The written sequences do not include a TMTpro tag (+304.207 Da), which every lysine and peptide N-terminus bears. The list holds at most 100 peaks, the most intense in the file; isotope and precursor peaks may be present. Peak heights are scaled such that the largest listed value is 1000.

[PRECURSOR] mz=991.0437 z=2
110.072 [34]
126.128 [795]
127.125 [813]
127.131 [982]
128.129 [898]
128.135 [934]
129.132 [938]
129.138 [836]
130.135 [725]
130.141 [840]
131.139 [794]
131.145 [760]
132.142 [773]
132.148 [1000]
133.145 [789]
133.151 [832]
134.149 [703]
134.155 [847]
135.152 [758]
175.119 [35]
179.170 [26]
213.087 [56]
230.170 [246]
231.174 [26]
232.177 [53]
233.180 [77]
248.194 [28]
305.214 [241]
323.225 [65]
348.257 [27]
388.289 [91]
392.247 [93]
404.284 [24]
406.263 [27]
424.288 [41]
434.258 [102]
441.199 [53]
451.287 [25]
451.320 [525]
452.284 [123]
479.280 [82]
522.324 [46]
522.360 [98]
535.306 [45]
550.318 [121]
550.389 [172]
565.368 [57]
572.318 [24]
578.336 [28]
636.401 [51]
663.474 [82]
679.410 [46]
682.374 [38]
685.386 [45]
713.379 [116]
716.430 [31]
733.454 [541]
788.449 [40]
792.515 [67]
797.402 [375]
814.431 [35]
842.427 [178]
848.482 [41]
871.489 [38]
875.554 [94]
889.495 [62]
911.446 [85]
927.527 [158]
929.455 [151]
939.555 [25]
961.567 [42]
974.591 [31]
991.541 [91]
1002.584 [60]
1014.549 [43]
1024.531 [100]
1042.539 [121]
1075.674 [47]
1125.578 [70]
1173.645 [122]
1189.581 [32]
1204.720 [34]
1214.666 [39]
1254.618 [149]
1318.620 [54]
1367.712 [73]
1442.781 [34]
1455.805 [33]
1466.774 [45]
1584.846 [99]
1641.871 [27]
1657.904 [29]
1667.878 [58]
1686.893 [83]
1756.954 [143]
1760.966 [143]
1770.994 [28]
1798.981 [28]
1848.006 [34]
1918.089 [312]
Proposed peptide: SSAYESLM(ox)EIVK, probability 0.99
Modified residues: oxidation on M8
Formula: C75[13C]14H147N15[15N]4O28S
Monoisotopic mass: 1980.0735 Da
Precursor error: -0.3 ppm
Cleavages seen: 11 of 11
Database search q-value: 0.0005
Stretches of unproven order: none
Ion assignments:
  451.320 y1+
  550.389 y2+
  663.474 y3+
  792.515 y4+
  939.555 y5+
  392.247 b1+
  479.280 b2+
  550.318 b3+
  713.379 b4+
  842.427 b5+
  929.455 b6+
  1042.539 b7+
  1189.581 b8+
  1318.620 b9+
  875.554 y5-CH4SO+
  1075.674 y7-CH4SO+
  1204.720 y8-CH4SO+
  911.446 b6-H2O+
  1024.531 b7-H2O+
  1125.578 b8-CH4SO+
  1254.618 b9-CH4SO+
  1367.712 b10-CH4SO+
  1466.774 b11-CH4SO+
  451.287 a2+
  522.324 a3+
  685.386 a4+
  814.431 a5+
  1014.549 a7+
  305.214 tag ion
  126.128 tag reporter
  127.125 tag reporter
  127.131 tag reporter
  128.129 tag reporter
  128.135 tag reporter
  129.132 tag reporter
  129.138 tag reporter
  130.135 tag reporter
  130.141 tag reporter
  131.139 tag reporter
  131.145 tag reporter
  132.142 tag reporter
  132.148 tag reporter
  133.145 tag reporter
  133.151 tag reporter
  134.149 tag reporter
  134.155 tag reporter
  135.152 tag reporter

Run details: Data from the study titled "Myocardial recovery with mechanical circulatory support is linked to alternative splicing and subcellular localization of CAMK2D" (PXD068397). The specimen is from Homo sapiens. Enzyme: trypsin. Analysis was carried out on Q Exactive HF-X. Note that fragments of known charge are reported as if singly charged.